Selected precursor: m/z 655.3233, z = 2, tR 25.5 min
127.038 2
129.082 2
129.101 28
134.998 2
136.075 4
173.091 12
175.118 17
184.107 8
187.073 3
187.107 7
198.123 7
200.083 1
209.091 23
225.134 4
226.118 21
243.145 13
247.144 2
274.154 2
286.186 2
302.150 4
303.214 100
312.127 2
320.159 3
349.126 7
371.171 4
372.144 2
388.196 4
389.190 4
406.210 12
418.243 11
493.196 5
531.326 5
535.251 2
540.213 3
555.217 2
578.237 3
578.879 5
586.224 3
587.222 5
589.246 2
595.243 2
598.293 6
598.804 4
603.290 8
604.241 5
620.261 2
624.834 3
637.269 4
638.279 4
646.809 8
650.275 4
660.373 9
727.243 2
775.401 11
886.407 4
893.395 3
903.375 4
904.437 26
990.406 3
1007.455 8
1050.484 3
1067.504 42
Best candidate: NKYEDEIN[+0.9840]KR 0.99
Mods: deamidation on N8; Chemical formula: C55H88N16O21; Backbone bonds with an ion: 9 of 9; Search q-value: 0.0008; Measured neutral mass: 1308.632 Da
Identified fragments:
127.038 2 n/a
129.082 2 n/a
129.101 28 n/a
134.998 2 n/a
136.075 4 imm. Y
173.091 12 n/a
175.118 17 y1
184.107 8 n/a
187.073 3 n/a
187.107 7 n/a
198.123 7 n/a
200.083 1 n/a
209.091 23 n/a
225.134 4 b2-H2O
226.118 21 b2-NH3
243.145 13 b2
247.144 2 n/a
274.154 2 n/a
286.186 2 y2-NH3
302.150 4 n/a
303.214 100 y2
312.127 2 n/a
320.159 3 n/a
349.126 7 n/a
371.171 4 n/a
372.144 2 n/a
388.196 4 y6++
389.190 4 n/a
406.210 12 b3
418.243 11 y3
493.196 5 n/a
531.326 5 y4
535.251 2 b4
540.213 3 n/a
555.217 2 n/a
578.237 3 n/a
578.879 5 n/a
586.224 3 n/a
587.222 5 n/a
589.246 2 n/a
595.243 2 n/a
598.293 6 y9++
598.804 4 n/a
603.290 8 n/a
604.241 5 n/a
620.261 2 n/a
624.834 3 n/a
637.269 4 n/a
638.279 4 n/a
646.809 8 precursor-NH3++
650.275 4 b5
660.373 9 y5
727.243 2 n/a
775.401 11 y6
886.407 4 n/a
893.395 3 n/a
903.375 4 n/a
904.437 26 y7
990.406 3 b8-NH3
1007.455 8 n/a
1050.484 3 y8-NH3
1067.504 42 y8

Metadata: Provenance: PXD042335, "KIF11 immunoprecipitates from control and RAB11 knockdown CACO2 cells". Sample organism: Homo sapiens. The sample: strain: Caco2; material: cell lysate immunoprecipitate. Digestion of the proteins employed trypsin. Setup: Q Exactive HF, HCD.